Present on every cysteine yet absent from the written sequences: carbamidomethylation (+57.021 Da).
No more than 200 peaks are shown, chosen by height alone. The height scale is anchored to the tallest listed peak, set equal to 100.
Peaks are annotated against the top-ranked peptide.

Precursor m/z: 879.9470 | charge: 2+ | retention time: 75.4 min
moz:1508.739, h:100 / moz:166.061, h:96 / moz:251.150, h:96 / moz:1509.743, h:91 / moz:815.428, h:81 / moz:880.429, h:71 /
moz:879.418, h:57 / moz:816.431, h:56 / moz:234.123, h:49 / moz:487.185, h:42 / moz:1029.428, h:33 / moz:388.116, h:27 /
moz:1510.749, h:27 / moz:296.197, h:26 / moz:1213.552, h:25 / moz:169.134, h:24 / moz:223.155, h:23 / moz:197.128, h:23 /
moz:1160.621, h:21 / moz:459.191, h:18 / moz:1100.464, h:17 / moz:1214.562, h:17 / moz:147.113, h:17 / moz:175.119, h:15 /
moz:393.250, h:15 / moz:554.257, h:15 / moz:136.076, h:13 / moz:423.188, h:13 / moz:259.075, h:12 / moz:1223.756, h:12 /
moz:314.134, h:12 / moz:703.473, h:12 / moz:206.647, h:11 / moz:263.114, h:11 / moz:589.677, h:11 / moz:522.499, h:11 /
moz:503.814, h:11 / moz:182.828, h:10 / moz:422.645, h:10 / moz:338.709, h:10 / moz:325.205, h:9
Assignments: {"175.119": "y1 +R", "554.257": "y4 +SYE", "1029.428": "y8", "1100.464": "y9 +A", "1213.552": "y10 +L", "1508.739": "y13 +PVV", "251.150": "b2 +IH", "223.155": "a2", "296.197": "internal-PVV", "136.076": "immonium Y", "1214.562": "y10 iso1", "1509.743": "y13 iso1", "1510.749": "y13 iso2"}
Putative IDs: {"IHPVVLASICDSYER": "strong, 90%"}
Monoisotopic mass: 1757.8771 Da; Mass error: +1.4 ppm; Intensity explained: 40%; From protein: Eukaryotic translation initiation factor 3 subunit F (EIF3F, A0A8C4EMY2); Measured neutral mass: 1757.879 Da

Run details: The sample is from Dicentrarchus labrax. Sample details: material: liver; time: 85 days of feeding. The sample was digested using trypsin. Instrument used: Q Exactive.